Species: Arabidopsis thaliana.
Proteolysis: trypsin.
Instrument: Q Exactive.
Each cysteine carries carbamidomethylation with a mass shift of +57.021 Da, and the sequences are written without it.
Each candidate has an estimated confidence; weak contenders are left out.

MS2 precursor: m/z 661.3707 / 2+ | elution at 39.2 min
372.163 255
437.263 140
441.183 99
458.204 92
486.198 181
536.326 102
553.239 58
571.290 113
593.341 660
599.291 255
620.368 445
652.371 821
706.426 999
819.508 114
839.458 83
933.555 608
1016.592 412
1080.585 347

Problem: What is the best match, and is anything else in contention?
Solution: QLM(ox)NILGVVYR
Confidence: 99%

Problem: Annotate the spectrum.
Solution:
372.16: b3-NH3
486.20: b4-NH3
536.33: y4
593.34: y5
599.29: b5-NH3
652.37: parent-H2O²⁺
706.43: y6
819.51: y7
933.56: y8
1016.59: y9-CH4SO
1080.59: y9

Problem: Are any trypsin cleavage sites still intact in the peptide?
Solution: No site was missed.

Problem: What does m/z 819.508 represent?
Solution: m/z: 819.508 | Ion: y7 | Description: the last 7 residues (ILGVVYR), charge 1+